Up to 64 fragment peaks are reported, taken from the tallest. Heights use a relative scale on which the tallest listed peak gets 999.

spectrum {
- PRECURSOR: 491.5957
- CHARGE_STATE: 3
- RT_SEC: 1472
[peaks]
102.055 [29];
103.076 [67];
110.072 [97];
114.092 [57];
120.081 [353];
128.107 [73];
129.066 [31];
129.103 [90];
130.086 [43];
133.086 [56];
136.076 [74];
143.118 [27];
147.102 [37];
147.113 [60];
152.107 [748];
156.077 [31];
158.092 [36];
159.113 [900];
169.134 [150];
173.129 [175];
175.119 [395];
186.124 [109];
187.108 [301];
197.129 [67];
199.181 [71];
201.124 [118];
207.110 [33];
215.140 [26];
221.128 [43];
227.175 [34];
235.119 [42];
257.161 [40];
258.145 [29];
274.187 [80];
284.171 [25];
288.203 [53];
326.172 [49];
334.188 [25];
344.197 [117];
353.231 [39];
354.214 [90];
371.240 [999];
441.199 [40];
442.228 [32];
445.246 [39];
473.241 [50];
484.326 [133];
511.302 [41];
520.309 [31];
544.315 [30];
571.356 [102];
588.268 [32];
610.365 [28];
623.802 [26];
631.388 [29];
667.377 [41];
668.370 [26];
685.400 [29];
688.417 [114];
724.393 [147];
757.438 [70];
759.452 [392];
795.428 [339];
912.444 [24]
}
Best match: VTFK[+68.0262]EDNSLPVR (prob. 99%)
Modifications: crotonylation on K4; Calculated mass: 1471.7671 Da; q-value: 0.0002; Protein: Alkyl hydroperoxide reductase subunit F (ahpF, P35340); Protein positions: 50-61; Organism: Escherichia coli; Observed mass: 1471.765 Da
Annotated peaks: 102.055 is Imm-E | 120.081 is Imm-F | 158.092 is y1-NH3 | 173.129 is a2 | 175.119 is y1 | 186.124 is y3++ | 201.124 is b2 | 257.161 is y2-NH3 | 274.187 is y2 | 353.231 is y3-H2O | 354.214 is y3-NH3 | 371.240 is y3 | 441.199 is internal-K[+68.0262]ED | 445.246 is internal-TFK[+68.0262] | 473.241 is internal-FK[+68.0262]E | 484.326 is y4 | 544.315 is b4 | 571.356 is y5 | 588.268 is internal-FK[+68.0262]ED | 668.370 is y6-NH3 | 685.400 is y6 | 912.444 is y8-NH3

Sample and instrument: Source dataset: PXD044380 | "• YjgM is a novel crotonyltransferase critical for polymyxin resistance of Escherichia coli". Organism(s): Escherichia coli. Experimental condition: material: whole-cell protein; genotype: wild type; extract: crotonyl-lysine peptide enrichment. Digestion of the proteins employed trypsin. Mass spectrometer: Q Exactive. Fragmentation method: HCD.